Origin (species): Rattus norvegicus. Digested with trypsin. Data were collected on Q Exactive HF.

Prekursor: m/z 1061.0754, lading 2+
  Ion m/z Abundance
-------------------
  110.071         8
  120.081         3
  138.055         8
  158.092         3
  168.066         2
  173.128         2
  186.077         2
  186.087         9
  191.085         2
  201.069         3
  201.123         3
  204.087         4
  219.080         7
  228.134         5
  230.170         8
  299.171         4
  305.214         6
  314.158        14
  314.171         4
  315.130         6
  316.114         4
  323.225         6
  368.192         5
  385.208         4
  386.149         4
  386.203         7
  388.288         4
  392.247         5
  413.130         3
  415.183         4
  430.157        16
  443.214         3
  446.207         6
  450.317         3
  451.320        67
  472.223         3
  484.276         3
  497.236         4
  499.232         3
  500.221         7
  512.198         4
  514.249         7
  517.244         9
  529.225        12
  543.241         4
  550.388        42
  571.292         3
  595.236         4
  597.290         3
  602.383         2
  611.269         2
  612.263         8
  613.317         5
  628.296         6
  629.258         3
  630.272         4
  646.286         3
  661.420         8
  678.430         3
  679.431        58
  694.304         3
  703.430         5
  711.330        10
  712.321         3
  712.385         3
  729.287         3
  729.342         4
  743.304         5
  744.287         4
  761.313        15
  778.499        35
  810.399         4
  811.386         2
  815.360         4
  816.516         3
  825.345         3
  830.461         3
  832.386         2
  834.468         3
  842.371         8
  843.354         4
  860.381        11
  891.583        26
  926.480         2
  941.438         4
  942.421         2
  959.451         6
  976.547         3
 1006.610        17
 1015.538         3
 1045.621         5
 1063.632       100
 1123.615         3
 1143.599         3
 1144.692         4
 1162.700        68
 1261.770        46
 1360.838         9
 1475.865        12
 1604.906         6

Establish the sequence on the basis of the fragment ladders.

Precursor m/z 1061.0754 at 2+ works out to 2120.136 Da neutral mass.

The y-ion series, read from the C-terminus, with a start of 19.018 (water plus a proton):
y1 451.320: +432.302 = K(+304.21)
y2 550.388: +99.068 = V
y3 679.431: +129.043 = E
y4 778.499: +99.068 = V
y5 891.583: +113.084 = L/I
y6 1006.610: +115.027 = D
y7 1063.632: +57.022 = G
y8 1162.700: +99.068 = V
y9 1261.770: +99.070 = V
y10 1360.838: +99.068 = V
y11 1475.865: +115.027 = D
y12 1604.906: +129.041 = E
MH+ minus the last y ion: 516.24 = unidentified residues

Starting from a proton (1.007), the b series reads from the N-terminus:
b2 219.080: +218.073 = a gap consistent with A + M(+15.99), or M + S
b4 446.207: +227.127 = a gap consistent with A + R, or L/I + N, or Q + V
b5 517.244: +71.037 = A
b6 646.286: +129.042 = E
b7 761.313: +115.027 = D
b8 860.381: +99.068 = V
b9 959.451: +99.070 = V

That gives <218.073><227.127>AEDVVVGDLVEVK[TMTpro]; these steps do not settle the rest. L = Leu or Ile.

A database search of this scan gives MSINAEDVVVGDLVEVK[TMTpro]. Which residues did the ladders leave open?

Gap 218.073 -> MS (218.073)
Gap 227.127 -> IN (227.127)
Its calculated mass is 2120.136 Da, and the precursor gives 2120.136.

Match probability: 99%
Peak annotations: 158.092: internal NA-CO, 173.128: internal SI-CO, 186.087: internal NA, 191.085: a(2), 201.069: b(2)-H2O, 201.123: internal SI, 219.080: b(2), 228.134: internal IN, 299.171: internal INA, 305.214: tag ion, 314.171: internal DVV, 315.130: internal NAE, 316.114: internal AED, 385.208: internal VGDL, 386.203: internal SINA, 415.183: internal AEDV, 430.157: internal NAED, 443.214: internal EDVV, 446.207: b(4), 451.320: y(1), 499.232: b(5)-H2O, 500.221: b(5)-NH3, 517.244: b(5), 550.388: y(2), 629.258: b(6)-NH3, 646.286: b(6), 661.420: y(3)-H2O, 679.431: y(3), 743.304: b(7)-H2O, 744.287: b(7)-NH3, 761.313: b(7), 778.499: y(4), 832.386: a(8), 842.371: b(8)-H2O, 843.354: b(8)-NH3, 860.381: b(8), 891.583: y(5), 941.438: b(9)-H2O, 942.421: b(9)-NH3, 959.451: b(9), 1006.610: y(6), 1045.621: y(7)-H2O, 1063.632: y(7), 1144.692: y(8)-H2O, 1162.700: y(8), 1261.770: y(9), 1360.838: y(10), 1475.865: y(11), 1604.906: y(12)